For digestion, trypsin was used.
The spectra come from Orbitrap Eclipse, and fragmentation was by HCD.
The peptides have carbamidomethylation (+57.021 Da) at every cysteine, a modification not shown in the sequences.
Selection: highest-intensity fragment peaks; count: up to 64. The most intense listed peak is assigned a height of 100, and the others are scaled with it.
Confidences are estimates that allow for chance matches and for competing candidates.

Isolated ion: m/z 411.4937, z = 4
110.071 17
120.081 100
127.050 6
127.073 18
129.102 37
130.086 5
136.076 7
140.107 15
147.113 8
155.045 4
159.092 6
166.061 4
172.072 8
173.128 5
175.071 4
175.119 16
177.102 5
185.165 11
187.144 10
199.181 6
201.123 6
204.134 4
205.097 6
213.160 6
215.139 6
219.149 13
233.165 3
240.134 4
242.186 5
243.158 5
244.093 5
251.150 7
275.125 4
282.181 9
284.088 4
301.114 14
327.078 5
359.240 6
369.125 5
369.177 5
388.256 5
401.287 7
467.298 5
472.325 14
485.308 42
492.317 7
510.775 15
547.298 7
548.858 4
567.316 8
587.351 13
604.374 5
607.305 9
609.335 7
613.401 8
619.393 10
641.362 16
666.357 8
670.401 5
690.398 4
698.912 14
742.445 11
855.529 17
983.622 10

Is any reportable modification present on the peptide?
Yes. Modification list: propionylation on K12.

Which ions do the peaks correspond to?
m/z 147.113: y1
m/z 204.134: y2
m/z 388.256: y3
m/z 485.308: y4
m/z 243.158: y4++
m/z 613.401: y5
m/z 742.445: y6
m/z 855.529: y7
m/z 983.622: y8
m/z 492.317: y8++
m/z 548.858: y9++
m/z 670.401: y11++
m/z 698.912: y12++
m/z 129.102: y1-H2O
m/z 130.086: y1-NH3
m/z 467.298: y4-H2O
m/z 604.374: y10-H2O++
m/z 690.398: y12-NH3++
m/z 219.149: a2
m/z 172.072: internal GN
m/z 177.102: internal FG-CO
m/z 205.097: internal FG
m/z 242.186: internal IK
m/z 244.093: internal NE
m/z 282.181: internal PK(+56.03)
m/z 301.114: internal GNE
m/z 120.081: imm(F)

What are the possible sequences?
VFGNEIKLEKPK(+56.03)GK
Confidence: highly likely